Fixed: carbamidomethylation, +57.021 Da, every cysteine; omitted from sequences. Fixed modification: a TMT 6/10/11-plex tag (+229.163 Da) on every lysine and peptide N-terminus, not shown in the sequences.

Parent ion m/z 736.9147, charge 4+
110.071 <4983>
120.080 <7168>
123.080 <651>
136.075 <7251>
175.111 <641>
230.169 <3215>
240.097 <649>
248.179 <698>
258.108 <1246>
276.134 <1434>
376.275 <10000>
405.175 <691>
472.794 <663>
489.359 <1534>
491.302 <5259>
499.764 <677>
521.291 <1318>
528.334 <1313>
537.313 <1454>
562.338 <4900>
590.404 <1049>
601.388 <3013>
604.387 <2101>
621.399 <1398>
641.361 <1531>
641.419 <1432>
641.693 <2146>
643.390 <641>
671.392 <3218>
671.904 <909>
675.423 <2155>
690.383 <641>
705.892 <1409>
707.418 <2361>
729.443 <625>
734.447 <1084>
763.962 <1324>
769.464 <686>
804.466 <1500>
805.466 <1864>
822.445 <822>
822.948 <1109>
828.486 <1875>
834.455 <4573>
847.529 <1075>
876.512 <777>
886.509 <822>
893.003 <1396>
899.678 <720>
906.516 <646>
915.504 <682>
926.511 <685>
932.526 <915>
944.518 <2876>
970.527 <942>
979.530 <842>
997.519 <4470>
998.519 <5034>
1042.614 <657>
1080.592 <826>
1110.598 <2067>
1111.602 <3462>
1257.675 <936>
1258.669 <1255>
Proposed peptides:
  KELDELVGAIEEHFFQPQK (confidence 0.99)
Theoretical neutral mass: 2943.6314 Da; Mass error: -0.6 ppm; Intensity explained: 35%; Organism: Mus musculus; Neutral mass: 2943.630 Da; Order not shown by the fragments: K1-D4, L6-V7, P17-Q18
Assigned peaks: 110.071 (imm. H), 120.080 (imm. F), 230.169 (tag ion), 376.275 (y1+), 472.794 (b4++), 537.313 (b5++), 601.388 (y3+), 641.361 (b13+++), 641.693 (b13+++ M+1), 643.390 (b7++), 671.904 (b8++), 690.383 (b14+++), 707.418 (b9++), 729.443 (y4+), 763.962 (b10++), 828.486 (b11++), 876.512 (y5+), 893.003 (b12++)

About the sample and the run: Taxonomy: Mus musculus. Proteolytic enzyme: trypsin. Which instrument and fragmentation? Orbitrap Exploris 240 and HCD.